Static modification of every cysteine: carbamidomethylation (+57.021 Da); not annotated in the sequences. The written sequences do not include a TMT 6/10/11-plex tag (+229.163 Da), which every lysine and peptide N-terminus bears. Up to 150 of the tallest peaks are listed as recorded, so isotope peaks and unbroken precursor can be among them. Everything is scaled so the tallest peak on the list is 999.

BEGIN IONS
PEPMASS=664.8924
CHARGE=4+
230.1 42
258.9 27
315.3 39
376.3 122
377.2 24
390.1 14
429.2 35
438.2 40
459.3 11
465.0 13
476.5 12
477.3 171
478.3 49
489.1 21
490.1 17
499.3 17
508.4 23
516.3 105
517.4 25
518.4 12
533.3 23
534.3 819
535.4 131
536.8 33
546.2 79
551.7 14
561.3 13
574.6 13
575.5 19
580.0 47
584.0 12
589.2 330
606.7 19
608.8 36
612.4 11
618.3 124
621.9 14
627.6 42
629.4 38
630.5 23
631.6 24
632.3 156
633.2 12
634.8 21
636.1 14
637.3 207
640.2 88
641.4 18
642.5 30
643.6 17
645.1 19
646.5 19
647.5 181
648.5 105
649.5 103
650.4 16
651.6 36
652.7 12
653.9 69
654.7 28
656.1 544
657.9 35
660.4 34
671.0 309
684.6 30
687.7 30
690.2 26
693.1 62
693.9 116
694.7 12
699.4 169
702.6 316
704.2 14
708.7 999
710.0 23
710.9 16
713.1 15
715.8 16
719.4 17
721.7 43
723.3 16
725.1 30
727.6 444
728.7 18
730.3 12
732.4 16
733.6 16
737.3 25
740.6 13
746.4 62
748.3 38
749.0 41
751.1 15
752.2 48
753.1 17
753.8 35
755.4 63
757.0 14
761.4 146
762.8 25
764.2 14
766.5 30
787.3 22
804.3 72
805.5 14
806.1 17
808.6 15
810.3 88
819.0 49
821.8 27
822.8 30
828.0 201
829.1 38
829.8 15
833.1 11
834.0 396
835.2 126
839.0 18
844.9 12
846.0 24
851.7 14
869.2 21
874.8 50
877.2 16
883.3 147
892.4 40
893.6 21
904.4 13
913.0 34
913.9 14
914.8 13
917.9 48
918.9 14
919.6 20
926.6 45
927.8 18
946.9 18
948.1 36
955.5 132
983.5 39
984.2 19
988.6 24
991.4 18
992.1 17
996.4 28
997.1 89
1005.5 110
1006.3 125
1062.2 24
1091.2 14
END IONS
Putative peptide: CVFYRKPLLESGTLGTK [secure]
Modified residues: only the fixed ones | Monoisotopic mass: 2655.5391 Da | Bonds covered: 8 of 16 | From protein: Ubiquitin-activating enzyme E1 1 (UBA1, P22515) | Position in protein: 556-572 | Order taken from the database: C1-R5, K6-E10
Fragment assignments: 376.3 = y1+, 477.3 = y2+, 534.3 = y3+, 647.5 = y4+, 955.5 = b5+, 883.3 = b10++, 589.2 = b10+++, 926.6 = b11++, 637.3 = b12+++, 1005.5 = b13++, 671.0 = b13+++, 1062.2 = b14++, 708.7 = b14+++, 727.6 = b15+++, 761.4 = b16+++, 516.3 = y3-H2O+, 618.3 = b3-H2O+ or b11+++, 377.2 = y1+ isotope, 535.4 = y3+ isotope

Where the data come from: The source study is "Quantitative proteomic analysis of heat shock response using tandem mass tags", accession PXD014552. Source organism: Saccharomyces cerevisiae. Yeast proteome changes during the heat shock response were quantified with TMT 2-plex labelling to assess the precision of peptide-level quantitation using multinotch MS3. Each labelled mix combines two conditions, was fractionated by basic-pH reversed-phase chromatography, and was analysed as a series of fractions; three such experiments were run. Experimental condition: run type: fraction series; method: TMT 2-plex, multinotch SPS-MS3, Orbitrap Fusion; fraction: super-fraction 9. Fragments were measured at unit resolution, so match them within 0.5 m/z.